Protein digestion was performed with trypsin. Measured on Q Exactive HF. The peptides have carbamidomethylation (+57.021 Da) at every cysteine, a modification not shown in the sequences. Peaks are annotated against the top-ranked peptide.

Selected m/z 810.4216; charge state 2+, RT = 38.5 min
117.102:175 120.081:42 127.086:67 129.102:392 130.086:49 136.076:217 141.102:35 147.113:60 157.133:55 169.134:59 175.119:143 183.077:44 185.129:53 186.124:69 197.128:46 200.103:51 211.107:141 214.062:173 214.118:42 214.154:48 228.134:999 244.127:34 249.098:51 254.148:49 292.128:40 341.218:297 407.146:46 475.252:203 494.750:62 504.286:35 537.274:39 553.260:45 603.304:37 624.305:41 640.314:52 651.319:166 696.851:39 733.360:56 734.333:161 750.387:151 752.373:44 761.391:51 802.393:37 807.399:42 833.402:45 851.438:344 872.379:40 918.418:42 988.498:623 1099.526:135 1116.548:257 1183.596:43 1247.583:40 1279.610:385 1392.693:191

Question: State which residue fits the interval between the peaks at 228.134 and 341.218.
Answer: The spacing of 113.084 matches leucine or isoleucine (L/I), whose residue mass is 113.084.

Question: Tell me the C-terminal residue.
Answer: Residue: arginine (R).

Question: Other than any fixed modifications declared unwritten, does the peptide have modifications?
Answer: No.

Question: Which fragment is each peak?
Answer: immonium F = 120.081, immonium Y = 136.076, y1 = 175.119, int VN-CO = 186.124, b2-NH3 = 211.107, int VN = 214.118, b2 = 228.134, int YQ = 292.128, b3 = 341.218, y8++ = 494.750, b4 = 504.286, y4 = 537.274, y10++ = 640.314, y5 = 651.319, y11++ = 696.851, y6-NH3 = 733.360, y6 = 750.387, b6-NH3 = 752.373, y7 = 851.438, y8 = 988.498, y9-NH3 = 1099.526, y9 = 1116.548, y10 = 1279.610, y11 = 1392.693

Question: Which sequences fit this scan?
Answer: VQIYQHTVNNTFR
Match confidence: 99%

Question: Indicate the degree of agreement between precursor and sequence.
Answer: By calculation the m/z is 810.4181, which means an error of +4.4 ppm.

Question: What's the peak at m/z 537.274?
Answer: Peak at m/z 537.274, assigned y4: the last 4 residues (NTFR), charge 1+.

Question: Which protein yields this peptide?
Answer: WH1 domain-containing protein (DPMN_088848, A0A9D4KVA4), residues 35 to 47; number of other genes with the same peptide: 1.